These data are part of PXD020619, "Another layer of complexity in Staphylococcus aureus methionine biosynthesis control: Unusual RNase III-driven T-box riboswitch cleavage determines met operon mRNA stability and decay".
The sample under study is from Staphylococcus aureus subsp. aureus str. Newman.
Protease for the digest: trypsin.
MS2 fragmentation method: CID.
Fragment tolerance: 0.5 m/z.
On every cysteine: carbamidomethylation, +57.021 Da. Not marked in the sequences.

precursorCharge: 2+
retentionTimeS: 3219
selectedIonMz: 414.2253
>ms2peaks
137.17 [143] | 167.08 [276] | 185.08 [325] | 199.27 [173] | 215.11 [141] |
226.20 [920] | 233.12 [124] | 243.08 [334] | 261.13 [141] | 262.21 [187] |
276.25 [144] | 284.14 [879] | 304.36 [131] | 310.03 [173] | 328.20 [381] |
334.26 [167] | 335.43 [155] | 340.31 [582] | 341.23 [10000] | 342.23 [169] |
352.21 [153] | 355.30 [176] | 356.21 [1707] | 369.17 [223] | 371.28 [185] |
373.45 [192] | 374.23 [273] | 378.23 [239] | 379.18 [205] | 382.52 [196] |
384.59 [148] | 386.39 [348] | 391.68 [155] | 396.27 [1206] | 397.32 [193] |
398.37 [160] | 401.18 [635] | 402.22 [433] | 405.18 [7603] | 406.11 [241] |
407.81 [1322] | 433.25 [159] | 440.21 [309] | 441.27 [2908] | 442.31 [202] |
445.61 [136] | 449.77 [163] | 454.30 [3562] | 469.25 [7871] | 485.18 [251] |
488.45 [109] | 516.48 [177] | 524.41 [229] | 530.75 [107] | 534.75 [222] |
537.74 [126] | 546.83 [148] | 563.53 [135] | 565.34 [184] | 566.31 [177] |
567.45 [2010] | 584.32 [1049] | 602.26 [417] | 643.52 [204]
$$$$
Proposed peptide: EMLIDAK[Label:13C(6)15N(2)], 0.95
Theoretical neutral mass: 826.4350 Da
Error: +1.3 ppm
Protein match: Fructose-bisphosphate aldolase (fba, P67477)
Taxon: Staphylococcus aureus
Neutral mass: 826.436 Da
Residues whose order the peaks leave open: E1-M2, A6-K7
Fragment ions:
- y2+, 226.20
- b2-H2O+, 243.08
- y5++, 284.14
- y3+, 341.23
- b3-H2O+, 356.21
- b3+, 374.23
- prec-H2O++, 405.18
- y4+, 454.30
- b4-H2O+, 469.25
- y5+, 567.45
- b5-H2O+, 584.32
- b5+, 602.26